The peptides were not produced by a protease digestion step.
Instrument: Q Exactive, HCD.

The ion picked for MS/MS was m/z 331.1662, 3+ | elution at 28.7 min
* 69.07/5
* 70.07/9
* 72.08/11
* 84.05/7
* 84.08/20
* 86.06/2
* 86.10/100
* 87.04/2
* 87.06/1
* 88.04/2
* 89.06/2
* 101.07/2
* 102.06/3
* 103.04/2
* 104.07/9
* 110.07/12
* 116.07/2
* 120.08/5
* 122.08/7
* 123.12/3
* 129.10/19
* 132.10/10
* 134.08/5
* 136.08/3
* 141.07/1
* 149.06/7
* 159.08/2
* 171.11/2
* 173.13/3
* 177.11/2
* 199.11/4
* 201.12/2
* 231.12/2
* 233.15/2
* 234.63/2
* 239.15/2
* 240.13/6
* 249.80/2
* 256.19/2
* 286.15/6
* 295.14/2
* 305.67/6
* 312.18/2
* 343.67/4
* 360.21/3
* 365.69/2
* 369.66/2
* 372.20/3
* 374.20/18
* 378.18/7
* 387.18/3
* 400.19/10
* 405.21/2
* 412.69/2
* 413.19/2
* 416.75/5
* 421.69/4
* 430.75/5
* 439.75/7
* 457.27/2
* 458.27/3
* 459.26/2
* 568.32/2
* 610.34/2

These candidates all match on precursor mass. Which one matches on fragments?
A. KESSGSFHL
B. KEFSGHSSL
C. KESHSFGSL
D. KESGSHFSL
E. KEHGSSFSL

KEFSGHSSL, choice B.

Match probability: 98%
Explained peaks:
84.05	imm E-18
84.08	imm K-17
86.10	imm L/I
102.06	imm E
110.07	imm H
120.08	imm F
132.10	y1
201.12	y2-18
240.13	b2-18
343.67	b6^2+
378.18	b7-18^2+
387.18	b7^2+
405.21	b3
421.69	b8-18^2+